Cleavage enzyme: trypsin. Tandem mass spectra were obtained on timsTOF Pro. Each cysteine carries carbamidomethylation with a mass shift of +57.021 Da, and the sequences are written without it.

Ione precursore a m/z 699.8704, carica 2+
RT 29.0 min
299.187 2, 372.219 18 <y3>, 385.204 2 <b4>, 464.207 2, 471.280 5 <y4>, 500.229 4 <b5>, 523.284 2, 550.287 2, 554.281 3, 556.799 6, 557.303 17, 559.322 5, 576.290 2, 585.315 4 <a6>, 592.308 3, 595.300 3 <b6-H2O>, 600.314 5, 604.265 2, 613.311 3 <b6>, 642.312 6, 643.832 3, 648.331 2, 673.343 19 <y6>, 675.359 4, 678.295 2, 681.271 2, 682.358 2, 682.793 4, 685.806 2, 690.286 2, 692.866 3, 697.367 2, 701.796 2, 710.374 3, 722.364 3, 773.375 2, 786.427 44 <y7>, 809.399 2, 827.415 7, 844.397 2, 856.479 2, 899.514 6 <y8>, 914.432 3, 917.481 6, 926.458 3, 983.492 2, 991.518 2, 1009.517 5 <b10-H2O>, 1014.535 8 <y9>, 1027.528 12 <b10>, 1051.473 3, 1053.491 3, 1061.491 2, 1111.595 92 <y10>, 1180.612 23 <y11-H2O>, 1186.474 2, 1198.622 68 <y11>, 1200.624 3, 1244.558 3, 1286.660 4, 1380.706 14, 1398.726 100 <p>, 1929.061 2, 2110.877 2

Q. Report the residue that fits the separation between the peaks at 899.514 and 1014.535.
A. Observed difference: 115.021. Matching residue: aspartate (D). Residue mass: 115.027.

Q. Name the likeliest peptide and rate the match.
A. LSSPDILDSVPQK
Conf.: 0.99

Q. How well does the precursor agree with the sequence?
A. Computed m/z 699.8774, giving -10.0 ppm error.

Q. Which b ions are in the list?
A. b4, b5, b6 and b10.

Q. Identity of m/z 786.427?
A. What appears at m/z 786.427 is y7, namely the last 7 residues (LDSVPQK), charge 1+.